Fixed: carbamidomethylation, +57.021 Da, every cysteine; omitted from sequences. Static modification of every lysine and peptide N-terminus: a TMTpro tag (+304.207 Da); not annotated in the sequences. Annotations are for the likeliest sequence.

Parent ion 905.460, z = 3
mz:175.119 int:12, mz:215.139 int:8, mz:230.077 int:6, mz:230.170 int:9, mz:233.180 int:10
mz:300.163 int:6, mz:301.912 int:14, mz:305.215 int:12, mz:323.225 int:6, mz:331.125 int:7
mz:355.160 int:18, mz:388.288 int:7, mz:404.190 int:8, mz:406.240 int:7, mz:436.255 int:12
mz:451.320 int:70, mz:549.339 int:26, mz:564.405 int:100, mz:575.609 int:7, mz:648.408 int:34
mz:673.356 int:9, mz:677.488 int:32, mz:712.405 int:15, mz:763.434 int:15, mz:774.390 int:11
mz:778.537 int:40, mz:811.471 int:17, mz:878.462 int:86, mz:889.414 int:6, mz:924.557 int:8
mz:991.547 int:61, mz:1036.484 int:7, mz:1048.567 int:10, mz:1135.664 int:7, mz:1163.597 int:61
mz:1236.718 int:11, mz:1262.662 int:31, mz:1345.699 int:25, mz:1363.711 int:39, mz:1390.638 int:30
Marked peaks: y1 (175.119); y3 (404.190); y6 (774.390); y7 (889.414); y8 (1036.484); y11 (1390.638); b3 (712.405); b4 (811.471); b5 (924.557); whole tag (305.215)
Suggested sequence: FM(+15.99)LVLASNQPEQFDWAINDR
Certainty: 90%
Mods: oxidation on M2
Chemical formula: C116[13C]7H185N29[15N]2O36S
Calculated monoisotopic mass: 2713.3495 Da
Share of listed intensity explained: 14%
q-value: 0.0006
Measured neutral mass: 2713.358 Da
Further peaks fit a co-eluting peptide: MLVDDIGDVTITNDGATILK (3+), giving y1 (451.320); b2 (549.339); y2 (564.405); b3 (648.408); y3 (677.488); b4 (763.434); y4 (778.537); b5 (878.462); b6 (991.547); b7 (1048.567); y8 (1135.664); b8 (1163.597); y9 (1236.718); b9 (1262.662); b10 (1363.711)

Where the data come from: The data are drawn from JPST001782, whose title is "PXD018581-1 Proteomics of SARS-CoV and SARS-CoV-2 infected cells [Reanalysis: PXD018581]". The sample: organism: Homo sapiens; strain: H1299; material: cells. Protein cleavage by trypsin. Source instrument: Q Exactive HF-X.